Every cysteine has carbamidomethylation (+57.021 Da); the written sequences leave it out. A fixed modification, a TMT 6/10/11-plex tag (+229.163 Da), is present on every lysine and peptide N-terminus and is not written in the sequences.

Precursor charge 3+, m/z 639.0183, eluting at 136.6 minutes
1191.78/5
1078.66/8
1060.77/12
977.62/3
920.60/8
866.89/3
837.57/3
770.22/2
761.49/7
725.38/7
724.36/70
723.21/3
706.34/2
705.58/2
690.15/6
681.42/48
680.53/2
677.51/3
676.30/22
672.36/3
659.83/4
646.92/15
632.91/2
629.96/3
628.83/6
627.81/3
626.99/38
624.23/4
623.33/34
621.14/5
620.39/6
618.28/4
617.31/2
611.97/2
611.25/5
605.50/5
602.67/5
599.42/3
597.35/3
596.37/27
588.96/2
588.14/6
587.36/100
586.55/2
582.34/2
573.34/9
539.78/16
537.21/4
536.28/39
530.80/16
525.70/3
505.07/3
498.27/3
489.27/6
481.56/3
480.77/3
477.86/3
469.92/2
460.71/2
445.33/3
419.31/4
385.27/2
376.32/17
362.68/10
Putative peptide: DLFAPFGTITSCK (prob. 0.99)
Mods: only the fixed ones | Formula: C82[13C]8H141N17[15N]2O24S | Calculated mass: 1914.0327 Da | Precursor mass error: +0.2 ppm | Bonds covered: 7 of 12 | Observed mass: 1914.033 Da
Peak annotations:
376.32,y1
536.28,y2
623.33,y3
724.36,y4
362.68,y4++
837.57,y5
498.27,y7++
620.39,y9++
676.30,b4
1078.66,b8
539.78,b8++
1191.78,b9
596.37,b9++
530.80,b8-H2O++
681.42,b11-H2O++
587.36,b9-H2O++ or b3-H2O
646.92,b10++ or y10-H2O++
537.21,y2 iso1
624.23,y3 iso1
725.38,y4 iso1

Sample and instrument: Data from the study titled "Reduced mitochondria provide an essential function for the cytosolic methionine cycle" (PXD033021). Organism of origin: Paratrimastix pyriformis. Conditions of this sample: material: cells; tmt channels: differential centrifugation subcellular fractions (LOPIT). The protease used was trypsin. Instrument: Orbitrap Fusion, CID. MS2 resolution: low (0.5 m/z tolerance).